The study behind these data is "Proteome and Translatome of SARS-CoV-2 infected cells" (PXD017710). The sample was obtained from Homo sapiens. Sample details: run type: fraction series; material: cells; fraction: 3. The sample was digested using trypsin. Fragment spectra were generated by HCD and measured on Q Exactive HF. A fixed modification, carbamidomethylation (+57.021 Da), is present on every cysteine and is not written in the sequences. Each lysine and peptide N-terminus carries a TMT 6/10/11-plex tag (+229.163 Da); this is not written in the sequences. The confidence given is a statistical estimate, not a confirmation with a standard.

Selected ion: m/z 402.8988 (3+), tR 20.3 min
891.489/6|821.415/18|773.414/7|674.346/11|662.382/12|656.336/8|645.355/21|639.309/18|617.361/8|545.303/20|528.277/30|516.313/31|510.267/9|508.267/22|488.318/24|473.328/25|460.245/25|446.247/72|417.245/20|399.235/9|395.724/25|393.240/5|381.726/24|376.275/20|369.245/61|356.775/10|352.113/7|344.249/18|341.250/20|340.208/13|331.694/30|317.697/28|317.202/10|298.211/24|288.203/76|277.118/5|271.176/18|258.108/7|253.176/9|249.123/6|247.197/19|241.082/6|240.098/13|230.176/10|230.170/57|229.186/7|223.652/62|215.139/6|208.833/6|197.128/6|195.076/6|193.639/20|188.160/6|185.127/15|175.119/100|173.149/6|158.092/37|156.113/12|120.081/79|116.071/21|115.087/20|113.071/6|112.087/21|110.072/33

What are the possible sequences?
RFEQELR
Estimated probability: 99%

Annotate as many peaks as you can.
imm(R-NH3): 112.087
imm(F): 120.081
y1-NH3: 158.092
y1: 175.119
b1++: 193.639
tag ion: 230.170
EQ-H2O internal: 240.098
FE-CO internal: 249.123
EQ internal: 258.108
y2-NH3: 271.176
FE internal: 277.118
y2: 288.203
b3++: 331.694
b4++: 395.724
y3-H2O: 399.235
y3: 417.245
b5++: 460.245
b2-NH3: 516.313
y4-NH3: 528.277
y4: 545.303
b3-NH3: 645.355
y5-H2O: 656.336
b3: 662.382
y5: 674.346
b4-NH3: 773.414
y6: 821.415

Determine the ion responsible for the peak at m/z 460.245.
At m/z 460.245 the ion is b5++, which denotes the first 5 residues (RFEQE), charge 2+.

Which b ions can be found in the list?
b1, b3, b4 and b5.

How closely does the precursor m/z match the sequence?
The calculated m/z is 402.8979, so the error is +2.2 ppm.

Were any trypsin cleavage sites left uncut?
1, namely after R1.